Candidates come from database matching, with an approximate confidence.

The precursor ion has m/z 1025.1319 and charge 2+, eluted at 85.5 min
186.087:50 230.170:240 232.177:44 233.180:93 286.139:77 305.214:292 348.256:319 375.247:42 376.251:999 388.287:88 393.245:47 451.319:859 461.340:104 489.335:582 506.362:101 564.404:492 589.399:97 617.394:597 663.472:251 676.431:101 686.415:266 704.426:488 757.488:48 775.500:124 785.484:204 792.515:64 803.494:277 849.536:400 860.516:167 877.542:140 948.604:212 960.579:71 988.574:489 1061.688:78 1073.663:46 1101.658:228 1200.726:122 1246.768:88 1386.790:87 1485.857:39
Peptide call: [+304.2071]-ALQSVGQIVGEVLK[+304.2071]
Confidence: high, 99%
Theoretical neutral mass: 2048.2491 Da | Share of listed intensity explained: 91% | Bonds covered: 13 of 13 | From protein: 26S proteasome regulatory subunit 10B (Psmc6, A6KDZ6) | Taxon: Rattus norvegicus
Explained peaks:
m/z 376.251: b_1+
m/z 451.319: y_1+
m/z 617.394: b_3+
m/z 489.335: b_2+
m/z 564.404: y_2+
m/z 988.574: b_7+
m/z 704.426: b_4+
m/z 849.536: y_5+
m/z 348.256: a_1+
m/z 305.214: whole tag
m/z 803.494: b_5+
m/z 686.415: b_4-H2O+
m/z 663.472: y_3+
m/z 1101.658: b_8+
m/z 948.604: y_6+
m/z 785.484: b_5-H2O+
m/z 860.516: b_6+
m/z 775.500: a_5+
m/z 1200.726: b_9+
m/z 461.340: a_2+
m/z 676.431: a_4+
m/z 589.399: a_3+
m/z 1246.768: y_9+
m/z 1386.790: b_11+
m/z 1061.688: y_7+
m/z 286.139: int(VGE)
m/z 960.579: a_7+
m/z 792.515: y_4+
m/z 186.087: int(GQ)
m/z 1073.663: a_8+
m/z 1485.857: b_12+

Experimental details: The material is from Rattus norvegicus. Cleavage enzyme: trypsin. Mass spectrometer Orbitrap Fusion, fragmentation HCD.